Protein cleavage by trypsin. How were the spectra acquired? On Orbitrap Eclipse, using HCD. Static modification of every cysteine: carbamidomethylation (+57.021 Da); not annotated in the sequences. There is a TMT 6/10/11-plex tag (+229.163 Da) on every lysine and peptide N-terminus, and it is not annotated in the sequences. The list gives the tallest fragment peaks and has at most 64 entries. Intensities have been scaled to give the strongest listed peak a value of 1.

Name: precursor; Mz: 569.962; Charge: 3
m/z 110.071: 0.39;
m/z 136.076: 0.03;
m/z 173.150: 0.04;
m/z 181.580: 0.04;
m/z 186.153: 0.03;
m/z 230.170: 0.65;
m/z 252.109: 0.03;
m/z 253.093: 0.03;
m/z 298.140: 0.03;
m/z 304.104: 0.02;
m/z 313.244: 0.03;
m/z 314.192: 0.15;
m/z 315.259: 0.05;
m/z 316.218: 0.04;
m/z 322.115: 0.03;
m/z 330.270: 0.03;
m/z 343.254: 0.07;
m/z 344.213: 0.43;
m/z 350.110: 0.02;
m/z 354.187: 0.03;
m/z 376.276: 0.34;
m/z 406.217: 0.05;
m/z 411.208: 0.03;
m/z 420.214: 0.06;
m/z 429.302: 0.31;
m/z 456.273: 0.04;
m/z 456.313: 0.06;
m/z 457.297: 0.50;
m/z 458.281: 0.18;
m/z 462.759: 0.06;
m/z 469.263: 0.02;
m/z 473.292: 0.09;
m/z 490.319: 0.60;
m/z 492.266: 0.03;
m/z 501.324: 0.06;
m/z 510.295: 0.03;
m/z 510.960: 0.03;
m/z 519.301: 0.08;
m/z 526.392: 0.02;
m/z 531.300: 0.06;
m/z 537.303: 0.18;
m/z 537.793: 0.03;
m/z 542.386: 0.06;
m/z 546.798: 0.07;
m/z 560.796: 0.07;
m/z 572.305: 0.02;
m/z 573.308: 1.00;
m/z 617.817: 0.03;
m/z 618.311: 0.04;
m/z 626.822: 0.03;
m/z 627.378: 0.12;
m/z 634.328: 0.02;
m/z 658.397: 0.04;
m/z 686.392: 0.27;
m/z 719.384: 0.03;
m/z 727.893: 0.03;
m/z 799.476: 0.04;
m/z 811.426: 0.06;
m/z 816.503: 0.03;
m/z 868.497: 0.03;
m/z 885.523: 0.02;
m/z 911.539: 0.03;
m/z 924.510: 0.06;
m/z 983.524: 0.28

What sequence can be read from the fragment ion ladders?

Neutral precursor mass: 1706.864 Da, from m/z 569.962 at charge 3+.

For the y series, read from the C-terminus and start from water plus a proton (19.018):
y1 376.276: +357.258 = K(+229.16)
y2 490.319: +114.043 = N
y3 627.378: +137.059 = H
Step from the final y ion to the whole peptide (MH+): 1080.49 = an unresolved gap

Reading the b ions from the N-terminus, with a proton (1.007) as the start:
b1 343.254: +342.247 = L/I with the terminal +229.16
b2 458.281: +115.027 = D
b3 573.308: +115.027 = D
b4 686.392: +113.084 = L/I
b5 799.476: +113.084 = L/I

From b 799.476, y 627.378 and the neutral mass: 282.02 = an unresolved gap

From these steps alone: LDDLL[282.02]HNK. Mass does not tell L from I, so L stands for either.

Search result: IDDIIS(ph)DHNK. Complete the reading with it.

282.02: S(ph)D, 282.025 by calculation
Total: 1706.865 Da calculated, 1706.864 Da from the precursor.

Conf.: confident, 99%
Annotation: 573.308 b3, 230.170 tag ion, 490.319 y2, 110.071 H immonium, 376.276 y1, 983.524 b7-H3PO4, 686.392 b4, 458.281 b2, 537.303 p-H3PO4 3+, 314.192 y3 2+, 627.378 y3, 473.292 y2-NH3, 519.301 y7-H3PO4 2+, 343.254 b1, 560.796 b8-H3PO4 2+, 924.510 y6-H3PO4, 811.426 y5-H3PO4, 462.759 y6-H3PO4 2+, 315.259 a1, 406.217 y5-H3PO4 2+, 799.476 b5, 658.397 a4, 253.093 int(DH), 617.817 b9-H3PO4 2+, 868.497 b6-H3PO4, 252.109 int(HN), 634.328 y9-H3PO4 2+